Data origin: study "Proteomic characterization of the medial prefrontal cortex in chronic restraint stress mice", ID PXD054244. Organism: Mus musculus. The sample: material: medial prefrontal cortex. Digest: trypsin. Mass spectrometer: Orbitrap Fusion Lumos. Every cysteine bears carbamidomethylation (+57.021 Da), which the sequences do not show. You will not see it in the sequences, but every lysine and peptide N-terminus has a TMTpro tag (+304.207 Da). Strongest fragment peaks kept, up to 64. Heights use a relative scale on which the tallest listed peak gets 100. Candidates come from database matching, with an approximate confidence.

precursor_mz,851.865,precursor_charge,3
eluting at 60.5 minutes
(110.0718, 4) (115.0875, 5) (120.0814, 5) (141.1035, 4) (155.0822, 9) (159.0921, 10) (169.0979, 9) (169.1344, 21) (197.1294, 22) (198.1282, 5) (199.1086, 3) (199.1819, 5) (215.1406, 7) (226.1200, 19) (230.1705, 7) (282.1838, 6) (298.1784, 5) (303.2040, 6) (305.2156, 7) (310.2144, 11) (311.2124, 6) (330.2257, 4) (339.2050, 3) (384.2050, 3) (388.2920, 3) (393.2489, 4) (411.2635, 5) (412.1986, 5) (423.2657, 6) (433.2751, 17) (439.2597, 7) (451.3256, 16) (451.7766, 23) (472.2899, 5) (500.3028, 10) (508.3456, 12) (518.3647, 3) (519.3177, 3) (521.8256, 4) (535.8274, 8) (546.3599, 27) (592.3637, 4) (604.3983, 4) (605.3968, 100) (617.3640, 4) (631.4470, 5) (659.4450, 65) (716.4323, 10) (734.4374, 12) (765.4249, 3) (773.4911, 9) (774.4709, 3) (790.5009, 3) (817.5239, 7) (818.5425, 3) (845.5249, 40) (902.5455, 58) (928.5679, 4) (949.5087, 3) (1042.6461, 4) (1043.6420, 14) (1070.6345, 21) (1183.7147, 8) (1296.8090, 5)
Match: QLLWGPALLITPVLEPGK, high, 99%
Modified residues: only the fixed ones
Elemental formula: C110[13C]14H203N23[15N]4O29
Intensity explained: 80%
Cleavages seen: 13 of 17
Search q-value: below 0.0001
Protein: Lysosomal alpha-glucosidase (Gaa, P70699)
Location: 743-760
Stretches of unproven order: P6-A7, I10-T11, P12-L14
Assigned peaks: y1 451.3256, y2 508.3456, y3 605.3968, y3(2+) 303.2040, y4 734.4374, y7 1043.6420, b1 433.2751, b2 546.3599, b3 659.4450, b4 845.5249, b5 902.5455, b7 1070.6345, b8 1183.7147, b9 1296.8090, y4-H2O 716.4323, y13-H2O(2+) 817.5239, a2 518.3647, a3 631.4470, a7 1042.6461, internal PA-CO 141.1035, internal GP 155.0822, internal PA 169.0979, internal PV-CO 169.1344, internal PV 197.1294, internal TP 199.1086, internal IT 215.1406, internal GPA 226.1200, internal PAL 282.1838, internal TPV 298.1784, internal PVL 310.2144, internal GPAL 339.2050, internal ITPV 411.2635, internal WGPA 412.1986, internal PVLE 439.2597, immonium W 159.0921, cleaved tag 305.2156